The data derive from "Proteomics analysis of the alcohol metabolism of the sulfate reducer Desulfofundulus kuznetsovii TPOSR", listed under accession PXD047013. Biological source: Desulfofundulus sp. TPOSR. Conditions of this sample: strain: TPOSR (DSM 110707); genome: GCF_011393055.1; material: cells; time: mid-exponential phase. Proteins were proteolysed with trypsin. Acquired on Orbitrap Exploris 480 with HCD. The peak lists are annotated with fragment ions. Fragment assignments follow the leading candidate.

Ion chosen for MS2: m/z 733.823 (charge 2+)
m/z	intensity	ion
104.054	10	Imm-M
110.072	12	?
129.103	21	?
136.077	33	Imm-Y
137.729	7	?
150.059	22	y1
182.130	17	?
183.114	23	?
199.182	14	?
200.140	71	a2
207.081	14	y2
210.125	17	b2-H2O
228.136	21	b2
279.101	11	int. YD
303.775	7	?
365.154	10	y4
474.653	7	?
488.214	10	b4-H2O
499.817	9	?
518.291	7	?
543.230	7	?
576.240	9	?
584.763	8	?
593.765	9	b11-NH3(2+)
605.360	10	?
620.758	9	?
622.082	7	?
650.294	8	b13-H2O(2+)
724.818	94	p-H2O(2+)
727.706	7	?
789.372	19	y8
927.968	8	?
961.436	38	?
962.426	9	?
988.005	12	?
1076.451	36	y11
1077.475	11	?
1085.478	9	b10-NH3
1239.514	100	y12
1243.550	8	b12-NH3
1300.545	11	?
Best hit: QVYDGDRGPNTGGM
Est. probability: 0.99
Alternatives: none
Modifications: none
Molecular formula: C59H91N19O23S
Calculated monoisotopic mass: 1465.6256 Da
Matched intensity: 65%
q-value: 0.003
Precursor neutral mass: 1465.631 Da
Specificity: one end was not made by the enzyme
Residues the ladder does not order: Q1-V2, D4-D6, R7-N10, T11-G12